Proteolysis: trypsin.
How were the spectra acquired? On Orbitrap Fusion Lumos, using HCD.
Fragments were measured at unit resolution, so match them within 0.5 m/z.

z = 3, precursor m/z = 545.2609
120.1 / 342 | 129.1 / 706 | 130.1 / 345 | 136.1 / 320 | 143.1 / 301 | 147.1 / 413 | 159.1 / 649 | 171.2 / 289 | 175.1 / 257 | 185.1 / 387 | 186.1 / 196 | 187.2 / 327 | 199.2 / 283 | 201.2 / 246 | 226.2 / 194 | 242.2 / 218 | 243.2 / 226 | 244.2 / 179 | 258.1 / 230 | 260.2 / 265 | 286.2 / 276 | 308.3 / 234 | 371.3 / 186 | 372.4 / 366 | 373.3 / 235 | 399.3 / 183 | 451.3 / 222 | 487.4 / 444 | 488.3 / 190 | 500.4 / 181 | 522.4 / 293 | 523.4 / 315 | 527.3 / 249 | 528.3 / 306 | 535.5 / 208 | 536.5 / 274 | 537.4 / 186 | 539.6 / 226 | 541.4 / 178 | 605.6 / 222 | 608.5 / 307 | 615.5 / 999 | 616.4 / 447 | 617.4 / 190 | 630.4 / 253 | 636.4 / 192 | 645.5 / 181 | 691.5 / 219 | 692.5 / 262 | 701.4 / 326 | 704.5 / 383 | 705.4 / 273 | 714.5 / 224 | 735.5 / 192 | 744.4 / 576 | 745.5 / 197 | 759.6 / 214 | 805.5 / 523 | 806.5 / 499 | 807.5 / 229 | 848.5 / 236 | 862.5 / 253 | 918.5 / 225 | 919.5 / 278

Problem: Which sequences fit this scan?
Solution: STPDNIDFKQDEPK 99%

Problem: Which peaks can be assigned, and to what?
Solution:
- 120.1: imm. F
- 129.1: y1-H2O
- 147.1: y1
- 171.2: b2-H2O
- 187.2: y3^2+
- 226.2: y2-H2O
- 258.1: a3 or b5^2+
- 286.2: b3
- 372.4: b7^2+
- 539.6: precursor-H2O^3+
- 735.5: b13-H2O^2+
- 744.4: y6
- 745.5: y6 isotope

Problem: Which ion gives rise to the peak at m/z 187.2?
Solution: m/z 187.2 represents y3^2+, namely the last 3 residues (EPK), charge 2+.